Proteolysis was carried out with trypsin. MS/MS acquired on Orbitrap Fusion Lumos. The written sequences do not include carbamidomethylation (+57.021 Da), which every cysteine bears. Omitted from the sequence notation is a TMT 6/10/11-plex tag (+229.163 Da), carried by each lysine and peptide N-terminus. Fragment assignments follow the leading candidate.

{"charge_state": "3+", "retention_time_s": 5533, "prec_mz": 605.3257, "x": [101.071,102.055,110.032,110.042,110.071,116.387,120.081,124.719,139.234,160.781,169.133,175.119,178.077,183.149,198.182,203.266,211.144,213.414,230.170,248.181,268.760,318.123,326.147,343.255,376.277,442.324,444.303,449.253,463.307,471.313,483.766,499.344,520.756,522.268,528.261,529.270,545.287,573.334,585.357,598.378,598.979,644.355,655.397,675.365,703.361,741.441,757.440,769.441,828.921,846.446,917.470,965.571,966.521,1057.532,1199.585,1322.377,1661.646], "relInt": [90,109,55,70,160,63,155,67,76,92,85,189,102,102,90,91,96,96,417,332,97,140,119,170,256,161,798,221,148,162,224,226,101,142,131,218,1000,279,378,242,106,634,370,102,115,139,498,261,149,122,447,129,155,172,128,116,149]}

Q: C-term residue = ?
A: Arginine, R.

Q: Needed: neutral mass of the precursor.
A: By the relation M = (m/z − 1.00728) × 3, M is 1812.955 Da.

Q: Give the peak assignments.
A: 175.12 y1 +R; 545.29 y4 +PIC; 644.36 y5 +V; 757.44 y6 +I; 917.47 y7 +C; 444.30 b2 +TL; 598.38 b4 +PG; 655.40 b5 +G; 769.44 b6 +N; 1057.53 b8 +QC; 318.12 y2-NH3; 528.26 y4-NH3; 741.44 a6; 183.15 int LP-CO; 211.14 int LP; 326.15 int PGGN; 101.07 immonium Q; 230.17 tag ion

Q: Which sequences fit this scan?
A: TLPGGNQCIVPICR - near certain

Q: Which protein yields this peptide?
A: Fibrillin 2 (FBN2, A0ABI7Z0U3), residues 103 to 116; it is shared, with other genes numbering 1.

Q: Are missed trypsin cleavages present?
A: No site was missed.

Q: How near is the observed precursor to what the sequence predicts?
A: Taking 605.3253 as the calculated m/z, the error equals +0.6 ppm.